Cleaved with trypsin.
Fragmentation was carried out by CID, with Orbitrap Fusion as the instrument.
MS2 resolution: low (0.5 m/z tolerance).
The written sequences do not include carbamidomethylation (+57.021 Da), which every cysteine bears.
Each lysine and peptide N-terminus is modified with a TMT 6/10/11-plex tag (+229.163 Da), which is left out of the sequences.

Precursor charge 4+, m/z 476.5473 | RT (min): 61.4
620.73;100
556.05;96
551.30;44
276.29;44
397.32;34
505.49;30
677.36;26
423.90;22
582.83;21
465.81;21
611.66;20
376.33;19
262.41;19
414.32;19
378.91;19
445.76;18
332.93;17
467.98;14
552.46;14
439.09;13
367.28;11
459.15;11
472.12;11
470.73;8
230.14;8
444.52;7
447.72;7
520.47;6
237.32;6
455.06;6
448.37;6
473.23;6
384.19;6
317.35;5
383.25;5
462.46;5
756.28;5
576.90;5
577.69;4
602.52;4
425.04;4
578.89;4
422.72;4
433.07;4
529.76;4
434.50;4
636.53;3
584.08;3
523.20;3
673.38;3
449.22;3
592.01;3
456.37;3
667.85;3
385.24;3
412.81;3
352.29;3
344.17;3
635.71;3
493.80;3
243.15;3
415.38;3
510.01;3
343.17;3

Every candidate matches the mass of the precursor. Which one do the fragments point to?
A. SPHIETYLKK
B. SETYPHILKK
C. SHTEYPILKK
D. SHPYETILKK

A
How many b and y ions does each candidate match? 16 for A, 8 for B, 8 for C and 11 for D.

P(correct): 0.99
Identified fragments: 620.73 = y6²⁺, 556.05 = y5²⁺, 551.30 = b3, 276.29 = b3²⁺, 397.32 = b5²⁺, 505.49 = y4²⁺, 677.36 = y7²⁺, 423.90 = y3²⁺, 611.66 = y6-H2O²⁺, 376.33 = y1, 414.32 = b2, 332.93 = b4²⁺, 552.46 = b3+i, 367.28 = y2²⁺, 472.12 = p-H2O⁴⁺, 317.35 = b1, 415.38 = b2+i